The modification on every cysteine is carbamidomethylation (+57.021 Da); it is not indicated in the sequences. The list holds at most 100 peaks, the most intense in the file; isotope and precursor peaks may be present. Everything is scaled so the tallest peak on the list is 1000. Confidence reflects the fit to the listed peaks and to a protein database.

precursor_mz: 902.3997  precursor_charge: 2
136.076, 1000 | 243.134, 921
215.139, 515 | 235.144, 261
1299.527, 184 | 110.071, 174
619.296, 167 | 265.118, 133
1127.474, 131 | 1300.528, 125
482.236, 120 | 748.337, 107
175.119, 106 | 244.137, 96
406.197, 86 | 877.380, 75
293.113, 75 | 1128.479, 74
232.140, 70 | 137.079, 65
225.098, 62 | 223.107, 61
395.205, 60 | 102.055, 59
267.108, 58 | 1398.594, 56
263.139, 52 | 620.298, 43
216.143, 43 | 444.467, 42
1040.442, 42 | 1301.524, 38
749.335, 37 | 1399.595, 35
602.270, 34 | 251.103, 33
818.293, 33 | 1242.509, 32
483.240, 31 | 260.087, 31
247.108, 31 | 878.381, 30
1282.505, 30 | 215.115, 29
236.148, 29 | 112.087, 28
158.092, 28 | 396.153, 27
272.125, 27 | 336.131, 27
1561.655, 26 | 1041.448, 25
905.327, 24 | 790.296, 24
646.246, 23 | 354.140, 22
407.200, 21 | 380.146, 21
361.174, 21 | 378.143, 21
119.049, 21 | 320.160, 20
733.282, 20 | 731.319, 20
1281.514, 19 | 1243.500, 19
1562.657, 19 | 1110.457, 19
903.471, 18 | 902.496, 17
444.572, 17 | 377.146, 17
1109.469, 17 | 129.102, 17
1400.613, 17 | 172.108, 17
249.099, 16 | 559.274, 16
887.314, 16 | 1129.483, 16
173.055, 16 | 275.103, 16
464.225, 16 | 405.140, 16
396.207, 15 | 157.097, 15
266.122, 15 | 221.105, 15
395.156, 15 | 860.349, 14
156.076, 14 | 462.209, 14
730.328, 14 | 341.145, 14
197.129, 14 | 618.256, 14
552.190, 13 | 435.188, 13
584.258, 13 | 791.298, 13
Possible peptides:
1) LEYVGDSYEEHSYGR | confident, 99%
Intensity explained: 91%
Measured neutral mass: 1802.785 Da
Order taken from the database: L1-E2
Assignments: 175.119 = y1, 232.140 = y2, 395.205 = y3, 482.236 = y4, 619.296 = y5, 748.337 = y6, 877.380 = y7, 1040.442 = y8, 1127.474 = y9, 1242.509 = y10, 1299.527 = y11, 1398.594 = y12, 1561.655 = y13, 243.134 = b2, 406.197 = b3, 158.092 = y1-NH3, 215.115 = y2-NH3, 464.225 = y4-H2O, 602.270 = y5-NH3, 730.328 = y6-H2O, 860.349 = y7-NH3, 1109.469 = y9-H2O, 1110.457 = y9-NH3, 1281.514 = y11-H2O, 1282.505 = y11-NH3, 215.139 = a2, 129.102 = internal-VG-CO, 157.097 = internal-VG, 173.055 = internal-GD, 223.107 = internal-SY-CO, 225.098 = internal-HS, 235.144 = internal-YV-CO, 249.099 = internal-EH-H2O, 251.103 = internal-SY, 260.087 = internal-GDS, 263.139 = internal-YV, 265.118 = internal-EY-CO, 267.108 = internal-EH, 272.125 = internal-VGD, 275.103 = internal-EY-H2O, 293.113 = internal-EY, 320.160 = internal-YVG, 336.131 = internal-EHS-H2O, 354.140 = internal-EHS, 378.143 = internal-EEH-H2O, 380.146 = internal-SYE, 396.153 = internal-EEH, 435.188 = internal-YVGD, 102.055 = imm(E), 110.071 = imm(H), 112.087 = imm(R-NH3), 136.076 = imm(Y), 137.079 = imm(Y) isotope, 216.143 = a2 isotope, 236.148 = internal-YV-CO isotope, 244.137 = b2 isotope, 266.122 = internal-EY-CO isotope, 396.207 = y3 isotope, 407.200 = b3 isotope, 483.240 = y4 isotope, 620.298 = y5 isotope, 749.335 = y6 isotope, 878.381 = y7 isotope, 1041.448 = y8 isotope, 1128.479 = y9 isotope, 1129.483 = y9 2nd isotope, 1300.528 = y11 isotope, 1301.524 = y11 2nd isotope, 1399.595 = y12 isotope, 1562.657 = y13 isotope

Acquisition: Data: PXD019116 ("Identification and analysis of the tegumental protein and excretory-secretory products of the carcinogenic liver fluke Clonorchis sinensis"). Species listed for the study: Rattus norvegicus and Clonorchis sinensis. Experimental condition: time: adult stage. The peptides come from proteins digested with trypsin. The peptides were measured on LTQ Orbitrap Elite.